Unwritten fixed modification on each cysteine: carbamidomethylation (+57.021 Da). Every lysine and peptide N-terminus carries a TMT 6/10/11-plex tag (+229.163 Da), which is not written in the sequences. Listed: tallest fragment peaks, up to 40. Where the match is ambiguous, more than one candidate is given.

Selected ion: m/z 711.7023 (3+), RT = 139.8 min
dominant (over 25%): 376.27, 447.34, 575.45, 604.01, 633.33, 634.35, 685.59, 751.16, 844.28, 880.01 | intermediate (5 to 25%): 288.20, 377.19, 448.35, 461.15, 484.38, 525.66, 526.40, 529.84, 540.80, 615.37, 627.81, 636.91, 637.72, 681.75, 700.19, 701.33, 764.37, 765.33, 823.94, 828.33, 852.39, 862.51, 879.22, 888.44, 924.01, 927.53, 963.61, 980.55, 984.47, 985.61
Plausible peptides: {"SFSPAMAEVGYMWAK": "fairly high, 90%"}
Formula: C93[13C]8H151N19[15N]2O25S2; Mass error: +0.5 ppm; Explained intensity: 70%; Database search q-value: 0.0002; From protein: ATP-dependent RNA helicase DOB1 (PAPYR_3085, A0ABQ8UNS2); Protein positions: 1110-1124; Taxon: Paratrimastix pyriformis; Neutral mass: 2132.085 Da; Stretches of unproven order: S1-A7
Peak labels:
376.27,y1+
377.19,y1+ isotope
447.34,y2+
448.35,y2+ isotope
461.15,b7++
525.66,b8++
575.45,b9++
604.01,b10++
615.37,y3-H2O+
633.33,y3+
634.35,y3+ isotope
685.59,b11++
751.16,b12++
764.37,y4+
765.33,y4+ isotope
844.28,b13++
879.22,b14++
927.53,y5+
984.47,y6+

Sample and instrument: Sample species: Paratrimastix pyriformis. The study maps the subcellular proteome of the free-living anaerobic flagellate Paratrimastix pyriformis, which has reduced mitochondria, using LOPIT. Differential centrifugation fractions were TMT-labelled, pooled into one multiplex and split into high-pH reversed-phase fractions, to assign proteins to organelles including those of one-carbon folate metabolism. Conditions of this sample: material: cells; tmt channels: differential centrifugation subcellular fractions (LOPIT). The proteins had been digested by trypsin. MS2 spectra: CID, acquired on Orbitrap Fusion. Fragment masses are of low resolution, good to about 0.5 m/z.